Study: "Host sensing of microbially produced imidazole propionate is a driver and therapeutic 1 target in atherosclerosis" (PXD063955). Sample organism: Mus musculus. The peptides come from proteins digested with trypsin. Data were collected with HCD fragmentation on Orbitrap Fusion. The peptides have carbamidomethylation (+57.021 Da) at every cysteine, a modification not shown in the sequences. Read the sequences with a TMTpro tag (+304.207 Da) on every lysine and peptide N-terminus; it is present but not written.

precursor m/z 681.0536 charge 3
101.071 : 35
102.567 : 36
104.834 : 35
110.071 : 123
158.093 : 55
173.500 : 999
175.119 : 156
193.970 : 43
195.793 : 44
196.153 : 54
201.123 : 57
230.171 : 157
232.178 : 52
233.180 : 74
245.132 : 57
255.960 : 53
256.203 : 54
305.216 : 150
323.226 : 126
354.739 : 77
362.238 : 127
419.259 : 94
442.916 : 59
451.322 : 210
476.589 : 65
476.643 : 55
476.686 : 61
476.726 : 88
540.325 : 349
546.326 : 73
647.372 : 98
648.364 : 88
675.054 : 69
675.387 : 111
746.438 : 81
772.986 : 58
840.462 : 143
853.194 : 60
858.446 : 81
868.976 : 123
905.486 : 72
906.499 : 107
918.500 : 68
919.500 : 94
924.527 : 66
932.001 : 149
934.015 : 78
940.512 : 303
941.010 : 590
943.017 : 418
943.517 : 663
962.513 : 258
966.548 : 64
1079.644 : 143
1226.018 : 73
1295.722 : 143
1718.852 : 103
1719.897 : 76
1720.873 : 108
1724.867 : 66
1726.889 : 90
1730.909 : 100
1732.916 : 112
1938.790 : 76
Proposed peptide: GPSTVTDLEETKR [0.99]
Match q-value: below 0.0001; Species: Mus musculus; Neutral mass: 2040.139 Da
Identified fragments:
y6 2+	540.325
b7	962.513
y1	175.119
intact tag	305.216
y6	1079.644
y8	1295.722
y12 2+	840.462
b1	362.238
parent-NH3 3+	675.387
b4	647.372
y4 2+	419.259
y8 2+	648.364
b5	746.438
b12 2+	934.015
y3 2+	354.739
b3	546.326
parent-H2O 3+	675.054
y5	966.548
y1-NH3	158.093